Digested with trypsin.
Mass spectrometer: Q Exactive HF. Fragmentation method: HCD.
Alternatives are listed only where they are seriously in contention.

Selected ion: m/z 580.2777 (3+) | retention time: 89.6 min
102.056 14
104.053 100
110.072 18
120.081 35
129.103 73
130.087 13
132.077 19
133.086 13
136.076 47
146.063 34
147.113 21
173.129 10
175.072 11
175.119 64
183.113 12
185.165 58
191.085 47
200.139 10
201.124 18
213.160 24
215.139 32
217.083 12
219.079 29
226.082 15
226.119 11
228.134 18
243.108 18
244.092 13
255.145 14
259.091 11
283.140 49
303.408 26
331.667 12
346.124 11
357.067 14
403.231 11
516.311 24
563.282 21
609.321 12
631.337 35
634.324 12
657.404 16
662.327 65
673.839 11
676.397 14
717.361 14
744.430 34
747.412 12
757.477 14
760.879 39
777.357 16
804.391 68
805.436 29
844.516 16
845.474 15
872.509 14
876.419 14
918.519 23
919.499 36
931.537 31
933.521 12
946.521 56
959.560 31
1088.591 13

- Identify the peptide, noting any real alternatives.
  MSSSEEESKIDLLDR (confidence 99%)

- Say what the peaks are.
  175.119 -> y1, 403.231 -> y3, 516.311 -> y4, 631.337 -> y5, 744.430 -> y6, 872.509 -> y7, 959.560 -> y8, 1088.591 -> y9, 609.321 -> y10(2+), 673.839 -> y11(2+), 717.361 -> y12(2+), 760.879 -> y13(2+), 804.391 -> y14(2+), 219.079 -> b2, 191.085 -> a2, 346.124 -> int. SEE, 102.056 -> immonium E, 104.053 -> immonium M

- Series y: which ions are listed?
  y1, y3, y4, y5, y6, y7, y8, y9, y10, y11, y12, y13 and y14.

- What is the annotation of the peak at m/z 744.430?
  That peak, m/z 744.430, is y6: the last 6 residues (IDLLDR), charge 1+.

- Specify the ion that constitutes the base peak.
  m/z 104.053 is labelled immonium M, which refers to the immonium ion of methionine.

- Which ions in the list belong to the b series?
  b2.